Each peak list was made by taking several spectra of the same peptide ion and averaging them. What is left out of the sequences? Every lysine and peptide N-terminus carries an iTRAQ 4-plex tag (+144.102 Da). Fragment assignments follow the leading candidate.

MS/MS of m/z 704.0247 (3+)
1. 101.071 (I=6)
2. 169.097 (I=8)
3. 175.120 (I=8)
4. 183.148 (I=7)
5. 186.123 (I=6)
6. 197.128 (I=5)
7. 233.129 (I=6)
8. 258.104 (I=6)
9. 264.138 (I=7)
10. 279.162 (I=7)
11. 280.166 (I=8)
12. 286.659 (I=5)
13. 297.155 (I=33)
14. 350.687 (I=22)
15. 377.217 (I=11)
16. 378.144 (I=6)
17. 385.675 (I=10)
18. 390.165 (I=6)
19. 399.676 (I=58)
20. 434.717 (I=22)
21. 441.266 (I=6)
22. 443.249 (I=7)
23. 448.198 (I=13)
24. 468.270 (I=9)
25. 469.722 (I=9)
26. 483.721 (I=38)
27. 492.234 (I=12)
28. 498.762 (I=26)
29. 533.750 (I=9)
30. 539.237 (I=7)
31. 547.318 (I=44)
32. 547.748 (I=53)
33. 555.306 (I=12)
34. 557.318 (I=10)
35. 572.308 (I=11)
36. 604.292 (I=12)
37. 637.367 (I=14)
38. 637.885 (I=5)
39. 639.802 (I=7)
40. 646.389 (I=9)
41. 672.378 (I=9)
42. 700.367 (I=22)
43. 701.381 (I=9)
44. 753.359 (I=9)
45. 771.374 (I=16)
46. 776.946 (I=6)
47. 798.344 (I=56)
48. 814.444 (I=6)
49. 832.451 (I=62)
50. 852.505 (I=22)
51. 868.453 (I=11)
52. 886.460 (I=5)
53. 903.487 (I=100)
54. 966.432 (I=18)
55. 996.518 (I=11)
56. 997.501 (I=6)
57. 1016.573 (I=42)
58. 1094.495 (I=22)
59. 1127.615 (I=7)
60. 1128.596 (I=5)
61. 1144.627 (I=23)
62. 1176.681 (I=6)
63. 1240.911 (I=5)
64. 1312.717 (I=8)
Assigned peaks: 101.071: immonium Q; 169.097: internal PA; 175.120: y1; 258.104: internal AEG; 286.659: b4-H3PO4^2+; 297.155: internal QPA; 350.687: b5-H3PO4^2+; 377.217: y3; 399.676: b5^2+; 441.266: b3-H3PO4; 443.249: y9-H2O^2+; 448.198: b6^2+; 483.721: b7^2+; 498.762: b8-H3PO4^2+; 547.318: y5; 547.748: b8^2+; 555.306: b9-H3PO4^2+; 572.308: b4-H3PO4; 604.292: b9^2+; 639.802: b10^2+; 646.389: y6; 700.367: b5-H3PO4; 701.381: b5-H3PO4 M+1; 798.344: b5; 814.444: y8-H2O; 832.451: y8; 868.453: b7-H3PO4; 886.460: y9-NH3; 903.487: y9; 966.432: b7; 996.518: b8-H3PO4; 1016.573: y10; 1094.495: b8; 1127.615: y11-NH3; 1144.627: y11; 1312.717: y13
Top hit: RAS(ph)MQPAQIAEGVGITTR (high)
Modified residues: phosphorylation on S3
Molecular formula: C82[13C]3H149N27[15N]O30PS
Calculated monoisotopic mass: 2109.0524 Da
Share of listed intensity explained: 76%
Bonds covered: 10 of 17
Source protein: Nuclear mitotic apparatus protein 1 (Numa1, E9Q7G0)
Residues: 1949-1966
Protein's organism: Mus musculus
Order not shown by the fragments: R1-Q5, E11-G12, G14-I15

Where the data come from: Organism: Mus musculus. Acquired with HCD fragmentation.